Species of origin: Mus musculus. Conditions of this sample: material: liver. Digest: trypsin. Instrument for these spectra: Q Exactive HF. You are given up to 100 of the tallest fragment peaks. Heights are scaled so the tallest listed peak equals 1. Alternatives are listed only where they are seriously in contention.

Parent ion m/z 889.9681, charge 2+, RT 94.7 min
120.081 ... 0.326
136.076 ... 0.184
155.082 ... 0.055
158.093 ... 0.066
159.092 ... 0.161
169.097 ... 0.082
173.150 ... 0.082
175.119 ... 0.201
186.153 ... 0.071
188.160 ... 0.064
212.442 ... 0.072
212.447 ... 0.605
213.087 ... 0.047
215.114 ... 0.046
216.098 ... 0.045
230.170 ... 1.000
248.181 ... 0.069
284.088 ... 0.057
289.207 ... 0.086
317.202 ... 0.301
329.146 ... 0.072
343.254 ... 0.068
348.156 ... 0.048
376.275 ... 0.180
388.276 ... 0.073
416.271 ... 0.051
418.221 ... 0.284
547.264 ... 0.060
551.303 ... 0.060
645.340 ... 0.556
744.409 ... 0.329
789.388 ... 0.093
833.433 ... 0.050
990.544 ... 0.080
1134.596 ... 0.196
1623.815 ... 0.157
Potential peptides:
#1 [TMT6plex]-SVNDVFVIEEWGR: 99%
Modifications: a TMT 6/10/11-plex tag on the N-terminus
Chemical formula: C78[13C]4H124N19[15N]O24
Calculated monoisotopic mass: 1777.9202 Da
Error: +0.8 ppm
Cleavages seen: 8 of 12
Protein match: Peroxiredoxin-5, mitochondrial (Prdx5, P99029)
Organism: Mus musculus
Precursor neutral mass: 1777.922 Da
Peptide ends: one end was not made by the enzyme
Peak labels: {"230.170": "whole tag", "645.340": "b(4)", "744.409": "b(5)", "120.081": "Imm-F", "317.202": "b(1)", "418.221": "y(3)", "175.119": "y(1)", "1134.596": "y(9)", "159.092": "Imm-W", "789.388": "y(6)", "289.207": "a(1)", "990.544": "b(7)", "388.276": "a(2)", "329.146": "internal VND", "158.093": "y(1)-NH3", "547.264": "y(4)", "416.271": "b(2)", "215.114": "y(2)-NH3"}